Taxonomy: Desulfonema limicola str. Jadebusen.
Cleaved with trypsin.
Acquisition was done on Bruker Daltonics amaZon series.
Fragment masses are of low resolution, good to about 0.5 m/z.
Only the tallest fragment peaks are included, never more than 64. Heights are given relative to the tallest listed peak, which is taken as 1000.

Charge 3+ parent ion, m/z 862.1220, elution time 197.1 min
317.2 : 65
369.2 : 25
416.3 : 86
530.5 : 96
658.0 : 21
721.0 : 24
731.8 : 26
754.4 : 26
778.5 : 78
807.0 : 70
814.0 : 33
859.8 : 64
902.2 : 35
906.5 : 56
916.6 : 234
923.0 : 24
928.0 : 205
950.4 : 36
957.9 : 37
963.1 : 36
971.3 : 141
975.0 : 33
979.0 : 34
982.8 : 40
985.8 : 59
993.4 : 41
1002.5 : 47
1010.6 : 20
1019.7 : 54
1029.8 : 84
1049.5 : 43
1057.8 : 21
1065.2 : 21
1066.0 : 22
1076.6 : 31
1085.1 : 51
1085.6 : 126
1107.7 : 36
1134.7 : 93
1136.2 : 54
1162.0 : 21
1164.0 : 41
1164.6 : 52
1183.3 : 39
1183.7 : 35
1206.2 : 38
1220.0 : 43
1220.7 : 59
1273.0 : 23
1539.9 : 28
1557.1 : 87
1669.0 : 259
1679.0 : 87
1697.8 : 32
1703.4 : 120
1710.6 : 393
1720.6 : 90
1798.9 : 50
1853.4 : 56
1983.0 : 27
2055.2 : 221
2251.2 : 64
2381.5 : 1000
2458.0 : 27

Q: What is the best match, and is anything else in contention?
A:
* DVLRPLGENEFWVIGESLNVIGK (confidence 99%)

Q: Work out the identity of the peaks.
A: 317.2 -> y3, 416.3 -> y4, 530.5 -> y5, 658.0 -> y12++, 731.8 -> y13++, 778.5 -> b13++, 916.6 -> y9, 928.0 -> b16++, 971.3 -> b17++, 1029.8 -> y10, 1085.1 -> b19++, 1134.7 -> b20++, 1220.0 -> b22++, 1669.0 -> b14, 2055.2 -> b18, 2251.2 -> b20-NH3, 2381.5 -> b21

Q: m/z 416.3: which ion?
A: Ion: y4. m/z: 416.3. Corresponds to the last 4 residues (VIGK), charge 1+.

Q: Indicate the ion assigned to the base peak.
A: The peak at m/z 2381.5 comes from b21, that is, the first 21 residues (DVLRPLGENEFWVIGESLNVI), charge 1+.